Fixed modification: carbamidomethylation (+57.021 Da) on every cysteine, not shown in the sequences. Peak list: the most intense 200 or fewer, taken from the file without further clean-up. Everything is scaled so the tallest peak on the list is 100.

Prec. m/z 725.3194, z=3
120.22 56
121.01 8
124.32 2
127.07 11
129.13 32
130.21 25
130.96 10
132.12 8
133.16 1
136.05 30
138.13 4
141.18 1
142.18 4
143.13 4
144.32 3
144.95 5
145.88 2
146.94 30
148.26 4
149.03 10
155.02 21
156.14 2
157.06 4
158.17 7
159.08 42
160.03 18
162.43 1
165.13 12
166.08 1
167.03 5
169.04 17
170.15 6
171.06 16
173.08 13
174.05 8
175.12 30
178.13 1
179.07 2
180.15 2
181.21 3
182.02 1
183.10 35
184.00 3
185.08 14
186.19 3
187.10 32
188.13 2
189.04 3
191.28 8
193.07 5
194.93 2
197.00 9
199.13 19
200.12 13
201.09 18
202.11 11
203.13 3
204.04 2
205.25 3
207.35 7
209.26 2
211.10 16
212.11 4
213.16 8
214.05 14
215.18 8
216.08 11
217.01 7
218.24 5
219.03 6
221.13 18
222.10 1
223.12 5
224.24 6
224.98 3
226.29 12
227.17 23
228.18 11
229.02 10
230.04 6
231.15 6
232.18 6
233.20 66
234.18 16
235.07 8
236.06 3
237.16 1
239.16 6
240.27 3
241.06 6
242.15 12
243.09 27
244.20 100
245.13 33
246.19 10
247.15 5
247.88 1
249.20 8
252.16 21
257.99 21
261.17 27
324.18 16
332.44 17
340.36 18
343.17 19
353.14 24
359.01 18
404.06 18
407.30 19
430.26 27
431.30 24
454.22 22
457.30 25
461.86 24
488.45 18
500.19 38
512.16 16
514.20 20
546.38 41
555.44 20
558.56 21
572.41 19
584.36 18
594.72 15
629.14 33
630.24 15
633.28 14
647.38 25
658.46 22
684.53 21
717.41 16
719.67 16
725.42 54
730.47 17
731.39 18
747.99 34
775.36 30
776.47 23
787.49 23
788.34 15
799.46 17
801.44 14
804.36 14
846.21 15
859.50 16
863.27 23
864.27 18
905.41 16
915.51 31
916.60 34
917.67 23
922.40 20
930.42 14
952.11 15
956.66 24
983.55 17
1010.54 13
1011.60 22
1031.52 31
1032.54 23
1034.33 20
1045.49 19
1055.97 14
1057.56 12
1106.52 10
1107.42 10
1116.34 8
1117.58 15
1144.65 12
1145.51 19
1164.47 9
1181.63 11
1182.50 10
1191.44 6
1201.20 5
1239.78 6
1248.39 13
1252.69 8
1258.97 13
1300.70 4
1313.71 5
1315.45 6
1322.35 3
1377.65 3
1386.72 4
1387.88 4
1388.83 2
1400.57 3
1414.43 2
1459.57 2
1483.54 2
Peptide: HNTFFQM[Oxidation]AGNFSFGDYFK
Certainty: 0.99
PTMs: oxidation on M7 | Backbone bonds with an ion: 13 of 17 | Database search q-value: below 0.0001 | Protein: Alanine--tRNA ligase (alaS, A0QWQ4) | Taxon: Mycolicibacterium smegmatis | Measured neutral mass: 2172.936 Da | Stretches of unproven order: H1-N2, G9-N10, S12-F13, Y16-F17
Fragment assignments: y1 = 146.94, y3 = 457.30, y4 = 572.41, y5 = 629.14, y7 = 863.27, y8 = 1010.54, y10 = 1181.63, y11 = 1252.69, b2 = 252.16, b3 = 353.14, b4 = 500.19, b5 2+ = 324.18, b6 = 775.36, b7 = 922.40, b7 2+ = 461.86, b10 = 1164.47, b15 2+ = 859.50, y1-H2O = 129.13, a2 = 224.24, b5 or b11-H2O 2+ = 647.38, imm(F) = 120.22, imm(Y) = 136.05, y5 isotope = 630.24, y10 isotope = 1182.50

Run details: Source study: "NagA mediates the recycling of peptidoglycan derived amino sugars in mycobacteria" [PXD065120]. Derived from Mycolicibacterium smegmatis. Conditions of this sample: material: whole cells; medium: Middlebrook 7H9; time: mid-exponential phase (OD600 0.8); genotype: nagA deletion mutant. Peptides were generated by digestion with trypsin. MS/MS acquired on Orbitrap Fusion. Expect fragment mass errors of up to 0.5 m/z.